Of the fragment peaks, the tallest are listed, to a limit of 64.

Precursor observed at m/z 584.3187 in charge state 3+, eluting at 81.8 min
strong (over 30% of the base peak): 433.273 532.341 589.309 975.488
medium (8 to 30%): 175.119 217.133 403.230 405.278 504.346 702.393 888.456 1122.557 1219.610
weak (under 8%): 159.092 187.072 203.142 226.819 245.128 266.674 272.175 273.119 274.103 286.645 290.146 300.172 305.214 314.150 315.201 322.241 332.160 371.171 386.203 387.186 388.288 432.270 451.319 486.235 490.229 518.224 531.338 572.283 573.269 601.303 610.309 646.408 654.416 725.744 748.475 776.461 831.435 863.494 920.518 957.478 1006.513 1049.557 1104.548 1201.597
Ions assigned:
y1: 175.119
y2: 290.146
y3: 403.230
y4: 589.309
y5: 702.393
y6: 831.435
y7: 888.456
y8: 975.488
y9: 1122.557
y10: 1219.610
y10^2: 610.309
b1: 433.273
b2: 532.341
b4: 776.461
b5: 863.494
b6: 920.518
b7: 1049.557
y2-NH3: 273.119
y3-NH3: 386.203
y4-NH3: 572.283
y4-NH3^2: 286.645
y8-H2O: 957.478
y9-H2O: 1104.548
y10-H2O: 1201.597
y10-H2O^2: 601.303
a1: 405.278
a2: 504.346
internal GE: 187.072
internal PF-CO: 217.133
internal PF: 245.128
internal IW-CO: 272.175
internal SGE: 274.103
internal IW: 300.172
internal PFS-H2O: 314.150
internal PFS: 332.160
internal SGEI: 387.186
internal GEIW: 486.235
internal PFSGE: 518.224
imm. W: 159.092
whole tag: 305.214
Putative peptide: (tmtpro)-QVPFSGEIWIDR
Confidence: 99%
Modified residues: a TMTpro tag on the N-terminus | Calculated monoisotopic mass: 1749.9375 Da | Bond coverage: 11 of 11 | Residues the ladder does not order: none

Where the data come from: Enzymatic digestion was performed using trypsin. Acquired on Orbitrap Fusion Lumos.